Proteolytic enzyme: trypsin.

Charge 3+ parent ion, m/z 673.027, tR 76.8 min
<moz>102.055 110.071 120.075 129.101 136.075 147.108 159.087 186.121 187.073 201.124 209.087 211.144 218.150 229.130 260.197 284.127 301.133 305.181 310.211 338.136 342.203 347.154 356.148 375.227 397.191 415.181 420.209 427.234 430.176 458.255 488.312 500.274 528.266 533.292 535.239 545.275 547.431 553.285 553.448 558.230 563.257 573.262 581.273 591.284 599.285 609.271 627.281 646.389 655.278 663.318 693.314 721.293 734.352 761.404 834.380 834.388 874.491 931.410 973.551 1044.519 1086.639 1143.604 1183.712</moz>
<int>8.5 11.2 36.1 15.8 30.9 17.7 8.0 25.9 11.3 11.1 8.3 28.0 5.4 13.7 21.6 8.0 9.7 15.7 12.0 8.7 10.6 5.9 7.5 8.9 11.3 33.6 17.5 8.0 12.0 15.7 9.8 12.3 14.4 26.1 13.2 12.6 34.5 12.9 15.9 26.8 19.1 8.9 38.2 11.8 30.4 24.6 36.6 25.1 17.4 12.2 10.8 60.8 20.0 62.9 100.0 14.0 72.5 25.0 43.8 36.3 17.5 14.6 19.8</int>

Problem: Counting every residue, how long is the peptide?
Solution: It has 17 residues.

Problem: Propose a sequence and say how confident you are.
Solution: {"YHEQYLPLVIDIIDSAK": "very strong"}

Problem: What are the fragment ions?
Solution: y2 (218.150); y3 (305.181); y4 (420.209); y5 (533.292); y6 (646.389); y7 (761.404); y8 (874.491); y9 (973.551); y10 (1086.639); y11 (1183.712); b2 (301.133); b3 (430.176); b4 (558.230); b5 (721.293); b6 (834.380); b8 (1044.519); b9 (1143.604); y1-H2O (129.101); y2-NH3 (201.124); int. LP (211.144); int. PLV (310.211); int. IDI (342.203); E immonium (102.055); H immonium (110.071); Y immonium (136.075)